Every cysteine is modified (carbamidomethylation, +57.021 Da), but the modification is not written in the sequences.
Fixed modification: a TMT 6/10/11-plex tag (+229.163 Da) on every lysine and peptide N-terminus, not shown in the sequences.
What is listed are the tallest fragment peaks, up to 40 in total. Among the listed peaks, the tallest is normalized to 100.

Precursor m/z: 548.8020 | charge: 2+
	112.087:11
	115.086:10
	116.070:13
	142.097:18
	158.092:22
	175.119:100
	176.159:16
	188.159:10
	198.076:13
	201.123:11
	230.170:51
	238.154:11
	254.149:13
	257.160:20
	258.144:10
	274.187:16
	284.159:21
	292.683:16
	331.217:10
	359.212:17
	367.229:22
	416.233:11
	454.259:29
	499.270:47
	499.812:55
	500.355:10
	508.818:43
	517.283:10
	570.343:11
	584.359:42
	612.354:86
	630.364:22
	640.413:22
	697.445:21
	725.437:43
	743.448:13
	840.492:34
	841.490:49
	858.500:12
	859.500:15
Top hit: EGT(ph)LIVR
Est. probability: 99%
Could also be: none
Formula: C42[13C]4H83N11[15N]O16P
Calculated mass: 1095.5892 Da
Precursor error: +0.2 ppm
Intensity explained: 52%
Bonds covered: 5 of 6
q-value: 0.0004
Residues whose order the peaks leave open: none
Peak assignments:
175.119 → y1
612.354 → b4-H3PO4
499.812 → parent-H3PO4^2+
230.170 → cleaved tag
499.270 → b3-H3PO4
725.437 → b5-H3PO4
158.092 → y1-NH3
640.413 → y6-H3PO4
257.160 → y2-NH3
359.212 → b1
274.187 → y2
416.233 → b2
112.087 → imm(R-NH3)
331.217 → a1
500.355 → y4

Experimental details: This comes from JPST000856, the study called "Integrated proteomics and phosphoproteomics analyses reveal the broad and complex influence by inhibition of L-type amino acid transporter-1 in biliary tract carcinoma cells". Sampled organism(s): Homo sapiens. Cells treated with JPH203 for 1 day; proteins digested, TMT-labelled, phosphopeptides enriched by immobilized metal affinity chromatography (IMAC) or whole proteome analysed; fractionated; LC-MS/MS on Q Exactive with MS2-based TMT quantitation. The sample: strain: KKU-100; material: biliary tract cancer cells; extract: IMAC phosphopeptide enrichment. The protease used was trypsin. Spectra were acquired on Q Exactive.